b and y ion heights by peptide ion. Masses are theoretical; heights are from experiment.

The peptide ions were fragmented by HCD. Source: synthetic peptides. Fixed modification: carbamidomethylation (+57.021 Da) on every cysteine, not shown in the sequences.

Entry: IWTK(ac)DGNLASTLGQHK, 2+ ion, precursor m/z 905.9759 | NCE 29
1511.781;480 (y14),1410.734;260 (y13),1240.628;839 (y12),1125.601;699 (y11),1068.580;190 (y10),970.499;80 (b8),954.537;300 (y9),849.434;290 (y15 2+),841.453;999 (y8),832.923;70 (b15 2+)
770.416;899 (y7),756.394;729 (y14 2+),705.870;160 (y13 2+),686.351;90 (b5),683.383;370 (y6),582.336;270 (y5),571.324;50 (b4),469.252;639 (y4),401.218;250 (b3),300.171;799 (b2)
284.172;490 (y2),147.113;140 (y1)

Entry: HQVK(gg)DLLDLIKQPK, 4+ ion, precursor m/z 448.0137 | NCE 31
954.598;100 (y8),841.514;300 (y7),835.442;30 (b6),726.487;160 (y6),722.358;30 (b5),712.927;30 (y11 2+),613.403;340 (y5),607.331;30 (b4),591.858;999 (y10 2+),588.822;30 (b9 2+)
534.345;390 (y9 2+),532.280;80 (b8 2+),500.319;539 (y4),477.803;659 (y8 2+),475.621;20 (y11 3+),421.261;250 (y7 2+),372.224;90 (y3),365.193;210 (b3),363.747;310 (y6 2+),361.683;30 (b5 2+)
355.189;150 (b8 3+),307.205;70 (y5 2+),304.169;70 (b4 2+),266.125;460 (b2),244.166;390 (y2),147.113;170 (y1)

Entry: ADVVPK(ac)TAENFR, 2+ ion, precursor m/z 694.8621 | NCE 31
1103.584;50 (y9),1004.516;999 (y8),907.463;70 (y7),737.358;130 (y6),636.310;40 (y5),565.273;20 (y4),552.296;60 (y9 2+),502.762;549 (y8 2+),454.235;10 (y7 2+),436.230;30 (y3)
385.208;30 (b4),286.140;390 (b3),187.071;30 (b2),175.119;20 (y1)